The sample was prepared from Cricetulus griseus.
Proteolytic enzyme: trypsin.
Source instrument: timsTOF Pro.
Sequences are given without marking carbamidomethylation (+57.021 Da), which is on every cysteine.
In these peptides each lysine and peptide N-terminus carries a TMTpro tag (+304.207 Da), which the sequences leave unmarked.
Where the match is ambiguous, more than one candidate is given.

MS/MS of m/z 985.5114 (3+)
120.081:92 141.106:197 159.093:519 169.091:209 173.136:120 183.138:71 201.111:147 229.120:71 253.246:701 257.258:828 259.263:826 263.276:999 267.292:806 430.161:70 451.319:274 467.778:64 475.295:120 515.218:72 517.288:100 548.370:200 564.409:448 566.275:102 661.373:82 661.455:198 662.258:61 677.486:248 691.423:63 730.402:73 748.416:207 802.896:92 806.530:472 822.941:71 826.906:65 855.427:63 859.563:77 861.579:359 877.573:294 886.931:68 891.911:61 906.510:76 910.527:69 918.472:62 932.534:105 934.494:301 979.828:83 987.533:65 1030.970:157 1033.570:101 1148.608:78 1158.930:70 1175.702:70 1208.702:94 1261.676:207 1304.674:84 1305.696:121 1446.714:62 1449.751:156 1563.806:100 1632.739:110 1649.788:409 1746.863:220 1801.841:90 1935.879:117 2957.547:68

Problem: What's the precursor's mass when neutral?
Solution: 2953.512 Da, from (m/z − 1.00728) × 3.

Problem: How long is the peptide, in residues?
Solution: A total of 21 residues.

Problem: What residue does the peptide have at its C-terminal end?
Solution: Lysine, i.e. K.

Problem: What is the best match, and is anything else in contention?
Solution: GIEGSWVDICNNPAMEAEILK (confident)

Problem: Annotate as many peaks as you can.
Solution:
451.32  y1+
564.41  y2+
677.49  y3+
806.53  y4+
877.57  y5+
1208.70  y8+
661.37  b4+
748.42  b5+
934.49  b6+
1033.57  b7+
1148.61  b8+
1261.68  b9+
1649.79  b12+
1746.86  b13+
859.56  y5-H2O+
730.40  b5-H2O+
1632.74  b12-NH3+
979.83  prec-NH3+++
159.09  imm(W)

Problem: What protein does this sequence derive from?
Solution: long-chain-fatty-acid--CoA ligase (LOC100772169, A0A8C2M8S7), residues 631 to 651 (shared; other genes: 2).